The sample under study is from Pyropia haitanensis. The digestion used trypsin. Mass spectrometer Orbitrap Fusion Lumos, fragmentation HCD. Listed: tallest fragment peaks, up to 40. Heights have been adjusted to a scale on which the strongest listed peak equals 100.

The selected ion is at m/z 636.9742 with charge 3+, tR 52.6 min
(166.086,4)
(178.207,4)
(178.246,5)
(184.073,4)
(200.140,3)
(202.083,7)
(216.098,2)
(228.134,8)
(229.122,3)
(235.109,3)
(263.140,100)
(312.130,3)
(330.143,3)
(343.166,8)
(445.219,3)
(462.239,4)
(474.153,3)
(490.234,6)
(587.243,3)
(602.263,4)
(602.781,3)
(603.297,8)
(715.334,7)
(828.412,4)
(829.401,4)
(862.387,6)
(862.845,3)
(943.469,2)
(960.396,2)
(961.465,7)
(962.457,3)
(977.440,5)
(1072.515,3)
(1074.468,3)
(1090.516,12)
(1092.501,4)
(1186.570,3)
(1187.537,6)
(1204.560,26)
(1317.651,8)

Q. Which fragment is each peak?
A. 166.086 -> y1, 263.140 -> y2, 228.134 -> b3, 343.166 -> b4, 490.234 -> b5, 961.465 -> b9, 1090.516 -> b10, 1204.560 -> b11, 602.781 -> b11^2, 1317.651 -> b12, 828.412 -> b8-H2O, 829.401 -> b8-NH3, 943.469 -> b9-H2O, 1072.515 -> b10-H2O, 1187.537 -> b11-NH3, 200.140 -> a3, 462.239 -> a5, 184.073 -> int. NS-H2O, 202.083 -> int. NS, 216.098 -> int. SQ, 229.122 -> int. LD, 312.130 -> int. NSQ-H2O, 330.143 -> int. NSQ, 474.153 -> int. DDEN

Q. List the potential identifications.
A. GGLDFLKDDENINSQPF
Estimated confidence: very strong, 99%

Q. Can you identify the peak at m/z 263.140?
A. The ion y2 gives the peak at m/z 263.140; it corresponds to the last 2 residues (PF), charge 1+.

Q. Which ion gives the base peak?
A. The signal at m/z 263.140 is annotated y2: the last 2 residues (PF), charge 1+.

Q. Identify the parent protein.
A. Ribulose bisphosphate carboxylase large chain (rbcL, Q760T5, Pyropia yezoensis), residues 199 to 215; number of other genes with the same peptide: 23.